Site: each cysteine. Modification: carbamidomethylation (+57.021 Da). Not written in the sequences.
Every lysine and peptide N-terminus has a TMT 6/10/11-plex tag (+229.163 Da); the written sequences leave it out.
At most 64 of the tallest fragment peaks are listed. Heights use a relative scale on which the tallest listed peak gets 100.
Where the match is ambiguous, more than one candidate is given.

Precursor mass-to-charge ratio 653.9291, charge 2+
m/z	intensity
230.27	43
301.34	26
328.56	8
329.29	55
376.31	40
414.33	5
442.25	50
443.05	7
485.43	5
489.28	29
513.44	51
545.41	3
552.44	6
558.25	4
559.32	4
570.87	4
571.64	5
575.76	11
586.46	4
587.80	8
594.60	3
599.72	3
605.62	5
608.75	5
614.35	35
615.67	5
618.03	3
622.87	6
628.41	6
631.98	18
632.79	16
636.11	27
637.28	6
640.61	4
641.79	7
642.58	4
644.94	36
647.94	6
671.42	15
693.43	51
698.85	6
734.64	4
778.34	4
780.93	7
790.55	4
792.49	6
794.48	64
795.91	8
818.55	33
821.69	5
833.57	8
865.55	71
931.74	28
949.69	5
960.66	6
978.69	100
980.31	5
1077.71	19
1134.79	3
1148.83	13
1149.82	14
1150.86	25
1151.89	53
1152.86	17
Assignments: 376.31 [y1], 489.28 [y2], 693.43 [y4], 794.48 [y5], 865.55 [y6], 978.69 [y7], 329.29 [b1], 442.25 [b2], 513.44 [b3], 614.35 [b4], 671.42 [b5], 818.55 [b6], 931.74 [b7], 960.66 [y7-H2O], 301.34 [a1], 414.33 [a2], 485.43 [a3], 586.46 [a4], 790.55 [a6], 644.94 [precursor-H2O++]
Candidate sequences:
* VLATGFLK, high
Modifications: only the fixed ones
Calculated monoisotopic mass: 1305.8426 Da
Intensity explained: 62%
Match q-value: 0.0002
Precursor neutral mass: 1305.844 Da

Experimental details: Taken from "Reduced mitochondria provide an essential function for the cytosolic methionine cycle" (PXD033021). The sample was obtained from Paratrimastix pyriformis. Conditions of this sample: material: cells; tmt channels: differential centrifugation subcellular fractions (LOPIT). Digest: trypsin. Acquisition: CID on Orbitrap Fusion. Fragment masses are of low resolution, good to about 0.5 m/z.